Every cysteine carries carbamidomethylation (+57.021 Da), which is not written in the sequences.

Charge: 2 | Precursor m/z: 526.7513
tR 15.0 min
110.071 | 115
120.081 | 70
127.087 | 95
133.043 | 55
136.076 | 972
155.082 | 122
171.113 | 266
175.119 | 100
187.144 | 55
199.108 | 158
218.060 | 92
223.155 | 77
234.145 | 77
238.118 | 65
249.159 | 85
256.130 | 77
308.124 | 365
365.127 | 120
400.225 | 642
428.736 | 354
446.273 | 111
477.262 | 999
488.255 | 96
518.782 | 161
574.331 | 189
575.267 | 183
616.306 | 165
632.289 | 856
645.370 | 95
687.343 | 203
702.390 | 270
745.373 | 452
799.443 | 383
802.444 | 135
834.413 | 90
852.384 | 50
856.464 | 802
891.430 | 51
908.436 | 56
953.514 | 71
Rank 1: SGYLGPDESK
Confidence: 99%
Runners-up: -
Modified residues: none; Error: +5.5 ppm; Share of listed intensity explained: 32%; Bond coverage: 5 of 9; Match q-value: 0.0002; Protein's organism: Mus musculus; Measured neutral mass: 1051.488 Da
Annotation:
- 136.08: imm(Y)
- 632.29: y6
- 745.37: y7
- 308.12: b3
- 575.27: y5
- 234.15: y2
- 908.44: y8

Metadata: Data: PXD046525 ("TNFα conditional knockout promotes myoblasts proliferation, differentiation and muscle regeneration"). This sample is of Mus musculus origin. Protease for the digest: trypsin. Precursors were fragmented using HCD; instrument: Orbitrap Exploris 480.